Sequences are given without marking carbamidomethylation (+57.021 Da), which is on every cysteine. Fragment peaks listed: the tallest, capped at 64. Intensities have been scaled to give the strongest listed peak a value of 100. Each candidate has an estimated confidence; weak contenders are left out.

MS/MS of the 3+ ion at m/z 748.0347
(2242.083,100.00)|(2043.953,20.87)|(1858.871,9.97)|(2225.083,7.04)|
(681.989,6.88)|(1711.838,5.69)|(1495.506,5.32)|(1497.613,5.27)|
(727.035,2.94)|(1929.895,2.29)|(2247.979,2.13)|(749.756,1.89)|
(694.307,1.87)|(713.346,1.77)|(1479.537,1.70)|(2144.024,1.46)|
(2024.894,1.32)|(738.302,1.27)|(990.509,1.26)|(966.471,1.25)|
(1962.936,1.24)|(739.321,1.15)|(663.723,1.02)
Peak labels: y13 1711.838 | y14 +M(ox) 1858.871 | y15 +A 1929.895 | y16 +N 2043.953 | y16+++ 681.989 | parent 2242.083
Best match: VVNAM(ox)GK(hib)QWHVEHFVCAK
Match confidence: very low
Also possible: VVNAM(ox)GKQWHVEHFVCAK(hib) - very low
Measured neutral mass: 2241.082 Da

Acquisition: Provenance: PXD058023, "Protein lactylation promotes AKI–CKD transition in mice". Organism(s): Mus musculus. Proteins were subjected to digestion with trypsin. The instrument was timsTOF Pro. Peaks come from MaxQuant's processed lists, in which most multiply charged fragments are given as 1+.